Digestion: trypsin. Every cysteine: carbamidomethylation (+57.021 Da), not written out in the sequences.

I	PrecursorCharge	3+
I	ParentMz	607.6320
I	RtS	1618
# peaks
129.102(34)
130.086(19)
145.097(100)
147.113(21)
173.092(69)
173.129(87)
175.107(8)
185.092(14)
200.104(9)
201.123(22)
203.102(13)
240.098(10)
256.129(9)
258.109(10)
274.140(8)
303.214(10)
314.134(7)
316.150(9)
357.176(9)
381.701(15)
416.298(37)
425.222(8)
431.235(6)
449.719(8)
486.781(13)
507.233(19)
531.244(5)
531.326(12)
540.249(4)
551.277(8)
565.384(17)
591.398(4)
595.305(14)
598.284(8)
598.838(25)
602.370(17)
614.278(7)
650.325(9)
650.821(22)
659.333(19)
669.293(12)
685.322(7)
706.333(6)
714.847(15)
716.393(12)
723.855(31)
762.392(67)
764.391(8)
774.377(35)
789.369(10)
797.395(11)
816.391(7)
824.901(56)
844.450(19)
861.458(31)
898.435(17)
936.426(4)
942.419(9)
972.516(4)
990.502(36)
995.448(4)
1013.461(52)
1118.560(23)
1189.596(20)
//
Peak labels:
ion	m/z
y1-18	129.10
y1-17	130.09
a2	145.10
y1	147.11
b2	173.09
internal TT-28	175.11
internal TT-18	185.09
internal QA	200.10
internal TT	203.10
internal EQ-18	240.10
b3-18	256.13
internal EQ	258.11
b3	274.14
y2	303.21
b4-18	357.18
y6^2	381.70
y3	416.30
y7^2	431.24
y4	531.33
y9-17^2	551.28
y10^2	595.31
b6-18	614.28
y11-18^2	650.33
y11-17^2	650.82
y11^2	659.33
b7-18	685.32
y12-18^2	714.85
y12^2	723.86
y6	762.39
y13^2	774.38
y14-17^2	816.39
y14^2	824.90
y7	861.46
b9-18	942.42
y8	990.50
y9	1118.56
y10	1189.60
Match: TATTEQAQEVCADIRK (high, 99%)
PTMs: only the fixed ones; Chemical formula: C73H125N23O29S; Mass error: +0.4 ppm; Backbone bonds with an ion: 13 of 15; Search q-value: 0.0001